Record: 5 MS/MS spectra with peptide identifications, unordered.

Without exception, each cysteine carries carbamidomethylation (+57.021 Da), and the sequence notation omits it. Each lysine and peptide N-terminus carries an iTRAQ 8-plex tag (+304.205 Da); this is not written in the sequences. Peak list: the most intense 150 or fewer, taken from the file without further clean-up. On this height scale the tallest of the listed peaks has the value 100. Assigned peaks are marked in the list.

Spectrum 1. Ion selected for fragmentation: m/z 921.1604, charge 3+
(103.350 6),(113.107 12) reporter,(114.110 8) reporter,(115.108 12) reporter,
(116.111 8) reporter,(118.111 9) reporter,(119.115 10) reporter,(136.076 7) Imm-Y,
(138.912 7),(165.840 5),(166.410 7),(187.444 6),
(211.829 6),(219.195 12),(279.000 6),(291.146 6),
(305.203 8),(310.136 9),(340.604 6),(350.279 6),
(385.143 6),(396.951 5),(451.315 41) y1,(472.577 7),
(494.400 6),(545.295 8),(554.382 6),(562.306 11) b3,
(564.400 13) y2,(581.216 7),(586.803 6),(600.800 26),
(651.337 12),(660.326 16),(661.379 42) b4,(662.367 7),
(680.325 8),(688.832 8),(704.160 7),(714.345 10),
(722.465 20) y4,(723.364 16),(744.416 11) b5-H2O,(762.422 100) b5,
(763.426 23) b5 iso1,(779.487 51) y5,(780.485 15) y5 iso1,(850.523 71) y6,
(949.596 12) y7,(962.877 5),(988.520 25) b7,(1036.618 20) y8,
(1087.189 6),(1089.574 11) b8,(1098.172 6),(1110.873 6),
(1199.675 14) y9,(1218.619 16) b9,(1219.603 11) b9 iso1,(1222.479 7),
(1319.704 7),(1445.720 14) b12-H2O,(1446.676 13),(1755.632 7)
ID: EGAVTPETETGSVYSVAGGTIK
How sure: 99%

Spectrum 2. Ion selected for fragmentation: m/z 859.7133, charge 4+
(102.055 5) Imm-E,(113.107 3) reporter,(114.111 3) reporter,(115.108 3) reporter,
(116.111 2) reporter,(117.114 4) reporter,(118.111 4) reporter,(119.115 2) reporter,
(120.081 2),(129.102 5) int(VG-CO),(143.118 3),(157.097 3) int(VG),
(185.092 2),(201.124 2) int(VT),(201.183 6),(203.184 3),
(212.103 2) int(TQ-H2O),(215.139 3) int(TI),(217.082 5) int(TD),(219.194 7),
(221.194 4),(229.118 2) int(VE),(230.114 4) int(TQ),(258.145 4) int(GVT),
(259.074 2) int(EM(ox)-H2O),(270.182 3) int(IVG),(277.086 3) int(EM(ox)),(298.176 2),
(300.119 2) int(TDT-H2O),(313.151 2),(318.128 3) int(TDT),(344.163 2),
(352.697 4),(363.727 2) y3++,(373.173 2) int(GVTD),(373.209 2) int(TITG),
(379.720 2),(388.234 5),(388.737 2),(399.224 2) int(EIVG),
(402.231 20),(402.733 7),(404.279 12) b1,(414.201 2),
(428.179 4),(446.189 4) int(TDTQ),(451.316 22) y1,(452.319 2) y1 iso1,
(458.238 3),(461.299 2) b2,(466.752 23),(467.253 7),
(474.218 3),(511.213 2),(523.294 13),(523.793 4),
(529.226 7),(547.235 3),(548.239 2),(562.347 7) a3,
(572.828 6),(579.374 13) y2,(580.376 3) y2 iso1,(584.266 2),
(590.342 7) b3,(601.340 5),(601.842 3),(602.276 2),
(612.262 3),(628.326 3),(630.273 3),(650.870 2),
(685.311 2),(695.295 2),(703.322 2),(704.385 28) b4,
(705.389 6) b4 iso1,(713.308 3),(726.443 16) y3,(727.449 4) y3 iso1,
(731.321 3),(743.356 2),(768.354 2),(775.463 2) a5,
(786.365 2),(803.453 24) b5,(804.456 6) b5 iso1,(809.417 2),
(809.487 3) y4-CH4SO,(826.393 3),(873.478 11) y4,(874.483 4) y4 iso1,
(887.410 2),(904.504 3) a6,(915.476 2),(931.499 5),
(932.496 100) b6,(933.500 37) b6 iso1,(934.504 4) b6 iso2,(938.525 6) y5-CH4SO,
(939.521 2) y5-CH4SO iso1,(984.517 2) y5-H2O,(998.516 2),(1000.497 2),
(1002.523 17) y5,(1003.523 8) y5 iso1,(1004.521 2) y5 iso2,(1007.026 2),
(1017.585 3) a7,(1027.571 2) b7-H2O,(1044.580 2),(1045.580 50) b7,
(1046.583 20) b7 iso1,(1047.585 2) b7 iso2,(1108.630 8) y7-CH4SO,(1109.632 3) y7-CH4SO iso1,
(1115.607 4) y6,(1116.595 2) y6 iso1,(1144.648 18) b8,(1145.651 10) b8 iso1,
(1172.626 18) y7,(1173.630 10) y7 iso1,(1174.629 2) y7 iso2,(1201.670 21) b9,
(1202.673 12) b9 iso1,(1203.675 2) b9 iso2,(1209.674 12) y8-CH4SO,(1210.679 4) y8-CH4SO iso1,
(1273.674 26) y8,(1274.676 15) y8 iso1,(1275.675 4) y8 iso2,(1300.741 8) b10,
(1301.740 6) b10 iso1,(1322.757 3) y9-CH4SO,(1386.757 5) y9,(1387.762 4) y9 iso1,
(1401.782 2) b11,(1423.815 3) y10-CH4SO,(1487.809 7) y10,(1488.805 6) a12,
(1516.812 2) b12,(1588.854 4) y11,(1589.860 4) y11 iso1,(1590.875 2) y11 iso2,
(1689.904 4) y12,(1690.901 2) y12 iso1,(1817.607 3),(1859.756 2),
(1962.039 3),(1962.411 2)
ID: VGENVEIVGVTDTQTTTITGIEM(ox)FQK selected as M+1
How sure: 98%

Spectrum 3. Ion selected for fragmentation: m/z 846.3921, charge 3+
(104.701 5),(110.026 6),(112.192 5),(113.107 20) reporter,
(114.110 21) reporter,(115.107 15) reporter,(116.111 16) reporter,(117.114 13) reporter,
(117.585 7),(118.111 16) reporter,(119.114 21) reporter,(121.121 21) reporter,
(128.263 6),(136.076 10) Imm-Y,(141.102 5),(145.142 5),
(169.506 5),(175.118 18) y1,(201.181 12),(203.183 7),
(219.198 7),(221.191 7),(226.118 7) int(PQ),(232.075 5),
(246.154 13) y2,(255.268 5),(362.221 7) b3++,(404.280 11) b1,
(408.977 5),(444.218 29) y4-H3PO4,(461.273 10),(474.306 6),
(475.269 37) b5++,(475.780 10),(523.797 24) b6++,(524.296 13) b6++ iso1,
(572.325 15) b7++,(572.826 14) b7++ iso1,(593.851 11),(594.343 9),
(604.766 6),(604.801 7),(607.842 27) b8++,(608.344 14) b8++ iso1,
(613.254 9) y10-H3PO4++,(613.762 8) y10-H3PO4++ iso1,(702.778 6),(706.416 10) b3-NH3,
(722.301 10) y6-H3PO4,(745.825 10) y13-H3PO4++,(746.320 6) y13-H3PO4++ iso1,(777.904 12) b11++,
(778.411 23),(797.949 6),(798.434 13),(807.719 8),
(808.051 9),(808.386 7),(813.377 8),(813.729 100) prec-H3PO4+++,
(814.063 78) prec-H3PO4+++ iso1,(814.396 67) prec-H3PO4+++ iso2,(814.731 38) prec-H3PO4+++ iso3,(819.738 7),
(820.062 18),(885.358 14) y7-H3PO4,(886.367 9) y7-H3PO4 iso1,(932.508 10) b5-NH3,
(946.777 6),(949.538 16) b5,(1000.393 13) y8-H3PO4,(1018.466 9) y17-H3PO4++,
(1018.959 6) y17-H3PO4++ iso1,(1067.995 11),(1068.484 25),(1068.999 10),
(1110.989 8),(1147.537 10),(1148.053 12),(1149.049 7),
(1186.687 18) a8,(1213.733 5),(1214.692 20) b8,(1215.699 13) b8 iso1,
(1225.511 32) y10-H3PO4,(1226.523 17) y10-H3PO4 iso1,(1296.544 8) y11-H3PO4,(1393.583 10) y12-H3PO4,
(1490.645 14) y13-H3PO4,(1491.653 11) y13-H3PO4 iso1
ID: VYRPEPPAPQDYYDES(ph)AR
How sure: 99%

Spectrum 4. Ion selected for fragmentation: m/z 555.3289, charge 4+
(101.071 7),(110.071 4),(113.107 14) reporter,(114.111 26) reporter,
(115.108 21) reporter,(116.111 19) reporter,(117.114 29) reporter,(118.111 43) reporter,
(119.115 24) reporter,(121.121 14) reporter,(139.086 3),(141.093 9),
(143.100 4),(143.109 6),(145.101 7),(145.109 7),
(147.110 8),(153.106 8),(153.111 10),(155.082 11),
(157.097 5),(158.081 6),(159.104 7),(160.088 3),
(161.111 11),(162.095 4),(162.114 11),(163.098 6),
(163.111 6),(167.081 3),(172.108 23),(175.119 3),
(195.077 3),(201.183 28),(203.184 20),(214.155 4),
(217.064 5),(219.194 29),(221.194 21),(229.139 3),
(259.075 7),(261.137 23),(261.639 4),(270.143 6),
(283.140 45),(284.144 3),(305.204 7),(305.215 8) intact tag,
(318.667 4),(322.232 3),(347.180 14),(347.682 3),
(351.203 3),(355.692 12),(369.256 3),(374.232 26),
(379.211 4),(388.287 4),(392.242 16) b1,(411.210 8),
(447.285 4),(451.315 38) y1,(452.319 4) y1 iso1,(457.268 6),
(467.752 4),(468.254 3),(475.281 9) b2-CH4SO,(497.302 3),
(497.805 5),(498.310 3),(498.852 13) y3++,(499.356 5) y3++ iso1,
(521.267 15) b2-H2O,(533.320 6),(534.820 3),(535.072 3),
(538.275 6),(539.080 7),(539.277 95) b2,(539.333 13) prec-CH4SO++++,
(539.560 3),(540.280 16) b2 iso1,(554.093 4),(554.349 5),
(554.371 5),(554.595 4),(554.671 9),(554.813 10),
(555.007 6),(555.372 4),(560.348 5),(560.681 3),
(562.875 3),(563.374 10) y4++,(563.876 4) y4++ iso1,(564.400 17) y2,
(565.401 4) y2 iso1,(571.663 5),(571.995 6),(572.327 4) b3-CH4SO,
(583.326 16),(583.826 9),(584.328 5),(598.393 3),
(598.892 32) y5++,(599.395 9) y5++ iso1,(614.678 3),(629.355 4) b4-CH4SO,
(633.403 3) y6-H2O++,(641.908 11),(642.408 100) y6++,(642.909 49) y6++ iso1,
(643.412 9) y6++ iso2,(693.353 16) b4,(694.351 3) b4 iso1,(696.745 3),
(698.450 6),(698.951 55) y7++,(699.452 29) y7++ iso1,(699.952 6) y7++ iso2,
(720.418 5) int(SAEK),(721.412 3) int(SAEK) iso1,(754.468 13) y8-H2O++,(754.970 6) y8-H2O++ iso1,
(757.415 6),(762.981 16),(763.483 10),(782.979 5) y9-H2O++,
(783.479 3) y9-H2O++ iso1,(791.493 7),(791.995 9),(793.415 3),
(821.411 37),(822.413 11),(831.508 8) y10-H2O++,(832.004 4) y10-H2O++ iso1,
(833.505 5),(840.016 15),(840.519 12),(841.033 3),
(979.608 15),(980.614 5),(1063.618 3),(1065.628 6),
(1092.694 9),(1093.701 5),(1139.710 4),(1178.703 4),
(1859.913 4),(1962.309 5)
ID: SM(ox)PGEISAEKLK
How sure: 99%

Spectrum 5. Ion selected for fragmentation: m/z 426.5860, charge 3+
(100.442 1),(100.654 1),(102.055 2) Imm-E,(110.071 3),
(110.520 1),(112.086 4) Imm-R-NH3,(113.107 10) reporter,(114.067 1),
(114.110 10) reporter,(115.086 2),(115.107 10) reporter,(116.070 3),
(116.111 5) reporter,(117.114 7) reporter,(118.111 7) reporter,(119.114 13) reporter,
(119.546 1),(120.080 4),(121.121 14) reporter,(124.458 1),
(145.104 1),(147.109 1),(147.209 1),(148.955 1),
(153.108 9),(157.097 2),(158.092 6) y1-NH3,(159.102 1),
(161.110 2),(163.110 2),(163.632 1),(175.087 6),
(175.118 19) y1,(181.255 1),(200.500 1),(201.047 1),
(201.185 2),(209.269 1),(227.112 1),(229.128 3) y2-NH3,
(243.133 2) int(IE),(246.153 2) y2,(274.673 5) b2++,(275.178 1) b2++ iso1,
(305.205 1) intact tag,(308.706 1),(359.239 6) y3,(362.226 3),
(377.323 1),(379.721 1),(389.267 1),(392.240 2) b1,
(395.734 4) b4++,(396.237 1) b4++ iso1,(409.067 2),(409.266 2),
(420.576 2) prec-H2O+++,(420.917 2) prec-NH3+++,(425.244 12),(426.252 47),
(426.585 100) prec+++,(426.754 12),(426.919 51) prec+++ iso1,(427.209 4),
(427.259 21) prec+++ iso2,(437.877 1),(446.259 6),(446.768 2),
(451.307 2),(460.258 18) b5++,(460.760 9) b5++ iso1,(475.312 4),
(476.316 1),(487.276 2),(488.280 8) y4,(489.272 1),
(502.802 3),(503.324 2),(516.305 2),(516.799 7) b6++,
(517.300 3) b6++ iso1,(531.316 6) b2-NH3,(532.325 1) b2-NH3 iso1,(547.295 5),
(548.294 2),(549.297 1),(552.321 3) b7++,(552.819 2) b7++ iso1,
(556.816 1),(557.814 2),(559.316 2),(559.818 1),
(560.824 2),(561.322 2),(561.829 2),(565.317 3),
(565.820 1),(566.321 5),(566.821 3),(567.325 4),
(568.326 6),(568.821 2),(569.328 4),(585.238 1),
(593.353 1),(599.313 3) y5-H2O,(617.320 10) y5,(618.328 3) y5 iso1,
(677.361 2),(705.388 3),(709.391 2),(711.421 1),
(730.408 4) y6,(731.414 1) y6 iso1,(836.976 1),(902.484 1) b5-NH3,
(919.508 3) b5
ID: SRIEEIAR
How sure: 99%

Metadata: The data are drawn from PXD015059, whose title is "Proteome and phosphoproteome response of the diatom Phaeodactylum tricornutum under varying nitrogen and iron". Sample origin: Phaeodactylum tricornutum. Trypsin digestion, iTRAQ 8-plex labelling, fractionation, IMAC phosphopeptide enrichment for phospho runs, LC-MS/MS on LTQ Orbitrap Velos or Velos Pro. The data come from LTQ Orbitrap Velos.